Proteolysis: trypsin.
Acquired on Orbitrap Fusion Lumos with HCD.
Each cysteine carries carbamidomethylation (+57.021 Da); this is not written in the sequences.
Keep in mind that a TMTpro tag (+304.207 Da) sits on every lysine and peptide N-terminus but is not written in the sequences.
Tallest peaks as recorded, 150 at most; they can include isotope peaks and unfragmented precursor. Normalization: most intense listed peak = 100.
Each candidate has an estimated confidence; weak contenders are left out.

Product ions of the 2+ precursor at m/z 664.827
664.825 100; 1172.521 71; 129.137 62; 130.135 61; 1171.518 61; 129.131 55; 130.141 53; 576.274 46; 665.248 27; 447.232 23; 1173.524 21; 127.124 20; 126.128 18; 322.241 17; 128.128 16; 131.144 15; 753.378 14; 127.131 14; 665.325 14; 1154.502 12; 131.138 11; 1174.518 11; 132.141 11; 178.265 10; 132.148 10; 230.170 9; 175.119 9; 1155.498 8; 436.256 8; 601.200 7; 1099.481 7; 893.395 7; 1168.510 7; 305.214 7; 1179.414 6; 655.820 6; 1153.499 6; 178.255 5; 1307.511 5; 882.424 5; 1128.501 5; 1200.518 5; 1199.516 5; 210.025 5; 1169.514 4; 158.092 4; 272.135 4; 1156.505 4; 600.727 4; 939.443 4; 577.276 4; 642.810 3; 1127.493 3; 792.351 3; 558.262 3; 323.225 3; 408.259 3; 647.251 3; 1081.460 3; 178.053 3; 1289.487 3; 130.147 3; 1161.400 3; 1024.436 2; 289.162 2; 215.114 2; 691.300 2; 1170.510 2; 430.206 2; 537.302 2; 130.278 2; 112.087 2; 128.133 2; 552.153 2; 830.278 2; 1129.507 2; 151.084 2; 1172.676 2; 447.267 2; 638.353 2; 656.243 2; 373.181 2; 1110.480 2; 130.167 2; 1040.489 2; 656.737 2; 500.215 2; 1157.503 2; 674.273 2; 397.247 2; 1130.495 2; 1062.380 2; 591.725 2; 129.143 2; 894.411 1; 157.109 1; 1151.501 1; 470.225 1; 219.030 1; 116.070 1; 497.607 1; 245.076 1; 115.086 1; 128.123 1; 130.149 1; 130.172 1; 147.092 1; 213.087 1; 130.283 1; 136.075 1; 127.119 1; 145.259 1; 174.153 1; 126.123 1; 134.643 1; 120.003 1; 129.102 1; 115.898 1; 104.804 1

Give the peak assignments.
mz,ion
175.119,y1 +R
289.162,y3 +GG
447.232,y5 +GT
576.274,y6 +E
691.300,y7 +D
792.351,y8 +T
893.395,y9 +T
436.256,b1 +M
537.302,b2 +T
638.353,b3 +T
753.378,b4 +D
882.424,b5 +E
939.443,b6 +G
1040.489,b7 +T
157.109,y1-H2O
158.092,y1-NH3
215.114,y2-NH3
272.135,y3-NH3
373.181,y4-NH3
430.206,y5-NH3
558.262,y6-H2O
674.273,y7-NH3
408.259,a1
655.820,p-H2O 2+
664.825,p 2+
112.087,Imm-R-NH3
305.214,tag ion
126.123,reporter ion
126.128,reporter ion
127.119,reporter ion
127.124,reporter ion
127.131,reporter ion
128.123,reporter ion
128.128,reporter ion
128.133,reporter ion
129.131,reporter ion
129.137,reporter ion
129.143,reporter ion
130.135,reporter ion
130.141,reporter ion
130.147,reporter ion
131.138,reporter ion
131.144,reporter ion
132.141,reporter ion
132.148,reporter ion
577.276,y6 M+1
665.325,p 2+ M+1

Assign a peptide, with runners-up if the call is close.
1. MTTDEGTGGR [very strong, 99%]

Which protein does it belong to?
Procollagen C-endopeptidase enhancer 1 (Pcolce, Q61398), residues 130 to 139.

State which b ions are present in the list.
b1, b2, b3, b4, b5, b6 and b7.

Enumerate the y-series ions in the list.
y1, y3, y5, y6, y7, y8 and y9.